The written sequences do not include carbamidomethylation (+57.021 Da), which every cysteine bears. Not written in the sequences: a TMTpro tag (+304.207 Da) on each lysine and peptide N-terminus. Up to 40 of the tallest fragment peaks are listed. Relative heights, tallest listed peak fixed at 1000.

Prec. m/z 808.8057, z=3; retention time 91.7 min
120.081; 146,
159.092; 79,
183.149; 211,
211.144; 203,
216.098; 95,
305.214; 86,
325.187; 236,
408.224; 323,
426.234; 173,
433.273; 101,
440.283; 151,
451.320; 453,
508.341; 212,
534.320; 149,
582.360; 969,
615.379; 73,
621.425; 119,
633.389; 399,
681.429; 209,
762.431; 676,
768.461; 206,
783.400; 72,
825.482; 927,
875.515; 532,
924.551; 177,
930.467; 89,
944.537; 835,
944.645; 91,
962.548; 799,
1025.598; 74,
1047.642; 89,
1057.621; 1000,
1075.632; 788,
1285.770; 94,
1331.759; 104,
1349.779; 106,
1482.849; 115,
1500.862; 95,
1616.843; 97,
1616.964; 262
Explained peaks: 451.320 -> y1, 582.360 -> y2, 681.429 -> y3, 768.461 -> y4, 825.482 -> y5, 924.551 -> y6, 1025.598 -> y7, 1349.779 -> y10, 433.273 -> b1, 534.320 -> b2, 633.389 -> b3, 762.431 -> b4, 875.515 -> b5, 962.548 -> b6, 1075.632 -> b7, 1285.770 -> b9, 1500.862 -> b11, 1331.759 -> y10-H2O, 615.379 -> b3-H2O, 944.537 -> b6-H2O, 1057.621 -> b7-H2O, 1482.849 -> b11-H2O, 1047.642 -> a7, 183.149 -> internal LP-CO, 211.144 -> internal LP, 216.098 -> internal NT, 325.187 -> internal PLN, 426.234 -> internal PLNT, 305.214 -> tag ion
Assignment: QTVEISLPLNTVGSVMK, 0.99
Mods: only the fixed ones
Molecular formula: C95[13C]14H188N22[15N]4O32S
Monoisotopic mass: 2423.3955 Da
Intensity explained: 86%
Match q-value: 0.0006
Protein: AP-1 complex subunit beta-1 (Ap1b1, P52303)
Taxon: Rattus norvegicus
Measured neutral mass: 2423.395 Da
Cleavage: one end was not made by the enzyme
Order not shown by the fragments: P8-L9

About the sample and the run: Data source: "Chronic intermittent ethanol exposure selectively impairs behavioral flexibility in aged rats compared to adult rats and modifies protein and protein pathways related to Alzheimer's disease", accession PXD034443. The sample was sourced from Rattus norvegicus. The digestion used trypsin. For these measurements the instrument was Q Exactive HF.